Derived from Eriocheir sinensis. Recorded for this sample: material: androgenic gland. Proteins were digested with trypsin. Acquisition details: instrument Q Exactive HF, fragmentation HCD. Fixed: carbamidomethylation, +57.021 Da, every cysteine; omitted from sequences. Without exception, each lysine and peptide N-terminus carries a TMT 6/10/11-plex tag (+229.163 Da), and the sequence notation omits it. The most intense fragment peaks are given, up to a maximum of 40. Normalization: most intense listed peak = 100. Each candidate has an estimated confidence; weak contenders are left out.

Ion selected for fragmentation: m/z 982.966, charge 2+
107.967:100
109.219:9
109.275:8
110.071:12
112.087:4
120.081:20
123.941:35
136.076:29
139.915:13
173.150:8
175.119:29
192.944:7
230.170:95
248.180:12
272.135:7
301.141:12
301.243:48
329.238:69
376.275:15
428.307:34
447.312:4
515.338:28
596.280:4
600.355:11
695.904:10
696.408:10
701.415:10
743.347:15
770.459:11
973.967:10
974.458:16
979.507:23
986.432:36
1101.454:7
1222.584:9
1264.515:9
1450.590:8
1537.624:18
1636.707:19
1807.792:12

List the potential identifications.
VVSWYDNEFGYSNR (99%)

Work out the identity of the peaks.
112.09	imm R-NH3
120.08	imm F
136.08	imm Y
175.12	y1
230.17	cleaved tag
272.14	y2-NH3
301.24	a1
329.24	b1
428.31	b2
515.34	b3
596.28	y5
701.42	b4
743.35	y6
973.97	parent-H2O^2
974.46	parent-NH3^2
979.51	b6
986.43	y8
1101.45	y9
1222.58	b8
1264.52	y10
1450.59	y11
1537.62	y12
1636.71	y13

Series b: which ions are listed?
b1, b2, b3, b4, b6 and b8.